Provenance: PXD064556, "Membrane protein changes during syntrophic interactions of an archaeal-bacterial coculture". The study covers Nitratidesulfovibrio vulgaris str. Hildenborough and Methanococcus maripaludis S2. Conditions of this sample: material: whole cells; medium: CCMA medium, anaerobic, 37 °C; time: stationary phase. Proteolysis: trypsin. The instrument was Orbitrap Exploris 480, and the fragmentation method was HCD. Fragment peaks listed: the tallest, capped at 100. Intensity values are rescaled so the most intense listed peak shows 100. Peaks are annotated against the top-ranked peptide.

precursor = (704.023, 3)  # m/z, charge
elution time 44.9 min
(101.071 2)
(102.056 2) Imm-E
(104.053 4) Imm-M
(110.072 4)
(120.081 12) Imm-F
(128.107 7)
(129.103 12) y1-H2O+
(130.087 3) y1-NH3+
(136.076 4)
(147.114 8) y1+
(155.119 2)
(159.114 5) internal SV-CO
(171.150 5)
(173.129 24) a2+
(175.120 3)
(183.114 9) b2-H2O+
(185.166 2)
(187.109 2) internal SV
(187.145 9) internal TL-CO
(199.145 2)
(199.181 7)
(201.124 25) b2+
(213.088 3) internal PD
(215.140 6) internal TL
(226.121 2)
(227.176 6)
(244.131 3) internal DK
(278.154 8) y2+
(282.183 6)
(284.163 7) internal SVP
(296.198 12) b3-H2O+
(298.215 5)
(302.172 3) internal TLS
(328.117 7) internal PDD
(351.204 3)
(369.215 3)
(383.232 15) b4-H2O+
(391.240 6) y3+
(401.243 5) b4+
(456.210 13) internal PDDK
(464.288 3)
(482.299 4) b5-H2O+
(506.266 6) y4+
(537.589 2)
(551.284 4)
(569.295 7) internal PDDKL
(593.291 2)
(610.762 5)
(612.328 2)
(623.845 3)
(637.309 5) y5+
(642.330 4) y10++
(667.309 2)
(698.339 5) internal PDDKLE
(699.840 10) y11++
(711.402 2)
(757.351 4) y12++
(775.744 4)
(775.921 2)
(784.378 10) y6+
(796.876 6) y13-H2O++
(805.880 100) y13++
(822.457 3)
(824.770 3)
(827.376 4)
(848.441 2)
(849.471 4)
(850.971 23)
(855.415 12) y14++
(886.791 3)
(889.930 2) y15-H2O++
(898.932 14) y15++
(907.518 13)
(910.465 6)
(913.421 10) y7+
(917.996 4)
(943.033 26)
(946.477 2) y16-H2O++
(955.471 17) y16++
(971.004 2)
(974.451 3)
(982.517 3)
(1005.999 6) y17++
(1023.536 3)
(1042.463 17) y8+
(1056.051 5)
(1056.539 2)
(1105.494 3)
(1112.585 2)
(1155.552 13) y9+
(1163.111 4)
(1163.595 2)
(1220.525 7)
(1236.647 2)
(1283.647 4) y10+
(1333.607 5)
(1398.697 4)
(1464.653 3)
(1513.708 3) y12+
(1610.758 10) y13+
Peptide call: VTLSVPDDKLEEFMDLMK 99%
Molecular formula: C93H152N20O31S2; Explained intensity: 67%; Organism: Methanococcus maripaludis; Stretches of unproven order: none